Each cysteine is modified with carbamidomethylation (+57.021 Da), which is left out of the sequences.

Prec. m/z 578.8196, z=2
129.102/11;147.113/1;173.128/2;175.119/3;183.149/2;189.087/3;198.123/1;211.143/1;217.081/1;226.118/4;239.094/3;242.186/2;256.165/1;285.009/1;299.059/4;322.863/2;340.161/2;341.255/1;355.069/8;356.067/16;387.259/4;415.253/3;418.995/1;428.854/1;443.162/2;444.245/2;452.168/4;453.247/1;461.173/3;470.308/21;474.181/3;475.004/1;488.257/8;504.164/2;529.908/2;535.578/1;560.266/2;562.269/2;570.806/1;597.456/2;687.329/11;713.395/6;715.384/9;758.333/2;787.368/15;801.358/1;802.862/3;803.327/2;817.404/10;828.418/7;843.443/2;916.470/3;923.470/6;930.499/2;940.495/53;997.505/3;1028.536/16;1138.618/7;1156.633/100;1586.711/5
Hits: {"KSLDQDPVVR": "firm"}
PTMs: none; Calculated monoisotopic mass: 1155.6248 Da; Share of listed intensity explained: 42%; Backbone bonds with an ion: 5 of 9; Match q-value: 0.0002; Source protein: Heat shock protein 105 kDa (HSPH1, Q92598); Location: 772-781; Protein's organism: Homo sapiens; Precursor neutral mass: 1155.625 Da; Order not fixed by the main ion series: S2-L3, Q5-D6, P7-V9
Peak assignments: {"precursor": 1156.633, "y4": 470.308, "y9": 1028.536, "b6": 687.329, "y7": 828.418, "y6": 713.395, "y1": 175.119, "b4": 444.245, "b2-H2O": 198.123}

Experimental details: Species sampled: Homo sapiens. Sample details: strain: Jurkat T cells with Raji B cells; material: cell lysate; extract: Strep-Tactin affinity purification of PD-1 complexes. The protease here was trypsin. Instrument used: Orbitrap Fusion Lumos. Multiply charged fragments may be listed at their singly charged m/z, since the data were charge-deconvoluted.